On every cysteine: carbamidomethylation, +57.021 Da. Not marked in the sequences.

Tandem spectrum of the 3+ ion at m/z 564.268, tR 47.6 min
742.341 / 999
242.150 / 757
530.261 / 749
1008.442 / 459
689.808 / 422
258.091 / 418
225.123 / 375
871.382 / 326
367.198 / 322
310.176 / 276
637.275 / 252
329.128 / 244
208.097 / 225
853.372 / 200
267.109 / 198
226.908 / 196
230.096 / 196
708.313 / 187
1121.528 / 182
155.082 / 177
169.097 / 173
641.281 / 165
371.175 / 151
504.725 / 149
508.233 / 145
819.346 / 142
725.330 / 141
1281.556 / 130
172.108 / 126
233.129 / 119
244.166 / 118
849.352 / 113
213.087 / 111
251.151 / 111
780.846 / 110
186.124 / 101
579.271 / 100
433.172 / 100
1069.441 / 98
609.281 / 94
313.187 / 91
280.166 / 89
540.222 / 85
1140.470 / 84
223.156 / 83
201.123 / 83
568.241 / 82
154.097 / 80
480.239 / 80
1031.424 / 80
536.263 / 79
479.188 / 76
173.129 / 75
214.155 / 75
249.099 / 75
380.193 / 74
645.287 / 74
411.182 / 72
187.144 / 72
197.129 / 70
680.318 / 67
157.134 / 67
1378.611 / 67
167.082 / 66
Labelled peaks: y2 +YK (310.176), y3 +G (367.198), y4 +Y (530.261), y5 +D (645.287), y6 +P (742.341), y7 +E (871.382), y8 +H (1008.442), y8^2 (504.725), y9 +L (1121.528), y10 +C (1281.556), y10^2 (641.281), y11 +P (1378.611), y11^2 (689.808), y12^2 +A (725.330), b2 +LQ (242.150), b3 +A (313.187), y7-18 (853.372), y13-17^2 (780.846), b2-17 (225.123), a2 (214.155), int. AP (169.097), int. PD (213.087), int. LH-28 (223.156), int. PC-28 (230.096), int. HE-18 (249.099), int. LH (251.151), int. PC (258.091), int. HE (267.109), int. APC (329.128), int. PCL (371.175), int. LHE (380.193), int. CLH (411.182), int. PDYG (433.172), int. HEPD (479.188), int. PCLH (508.233), int. CLHE (540.222), int. PCLHE (637.275)
Match: LQAPCLHEPDYGYK
Match probability: 0.99
Molecular formula: C76H111N19O23S
Matched intensity: 75%
Backbone bonds with an ion: 11 of 13
From protein: Na+/K+ ATPase beta subunit (A4LAB0)
Position in protein: 163-176
Neutral mass: 1689.782 Da

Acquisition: Sample: Doryteuthis pealeii. Cleaved with trypsin. The fragmentation method was HCD, and the measurements were made on Orbitrap Exploris 480.